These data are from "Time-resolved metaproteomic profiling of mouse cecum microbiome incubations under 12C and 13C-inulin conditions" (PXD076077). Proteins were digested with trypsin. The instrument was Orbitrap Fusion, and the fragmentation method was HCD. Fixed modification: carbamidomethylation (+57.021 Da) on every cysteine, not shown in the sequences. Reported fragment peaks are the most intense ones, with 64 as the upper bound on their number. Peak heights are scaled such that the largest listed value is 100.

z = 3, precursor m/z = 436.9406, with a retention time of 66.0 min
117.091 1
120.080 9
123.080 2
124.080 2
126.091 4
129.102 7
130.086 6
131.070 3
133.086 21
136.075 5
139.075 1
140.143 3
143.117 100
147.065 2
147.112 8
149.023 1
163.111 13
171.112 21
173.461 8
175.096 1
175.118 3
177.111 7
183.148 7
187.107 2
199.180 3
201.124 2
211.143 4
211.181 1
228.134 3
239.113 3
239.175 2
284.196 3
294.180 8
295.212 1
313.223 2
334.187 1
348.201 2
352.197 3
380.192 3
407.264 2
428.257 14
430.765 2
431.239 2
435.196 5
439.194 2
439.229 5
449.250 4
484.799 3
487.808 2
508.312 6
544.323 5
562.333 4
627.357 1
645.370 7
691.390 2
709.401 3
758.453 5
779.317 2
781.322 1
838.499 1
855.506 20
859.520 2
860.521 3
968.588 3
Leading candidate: GLGILPLHTIFK 0.99
Modifications: none
Elemental formula: C64H105N15O14
Monoisotopic mass: 1307.7965 Da
Precursor error: +2.6 ppm
Share of listed intensity explained: 67%
Cleavages seen: 10 of 11
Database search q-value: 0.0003
Neutral mass: 1307.800 Da
Stretches of unproven order: G1-L2
Peak identities: 143.117 (a2), 171.112 (b2), 855.506 (y7), 428.257 (y7++), 120.080 (immonium F), 147.112 (y1), 294.180 (y2), 183.148 (internal LP-CO), 645.370 (y5), 129.102 (y1-H2O), 130.086 (y1-NH3), 508.312 (y4), 758.453 (y6), 562.333 (internal PLHTI), 449.250 (internal PLHT), 211.143 (internal LP), 709.401 (internal PLHTIF), 228.134 (b3), 484.799 (y8++), 968.588 (y8), 239.113 (internal HT), 284.196 (internal LGI), 352.197 (internal LHT), 407.264 (y3), 348.201 (internal PLH), 627.357 (y5-H2O), 334.187 (internal LHT-H2O)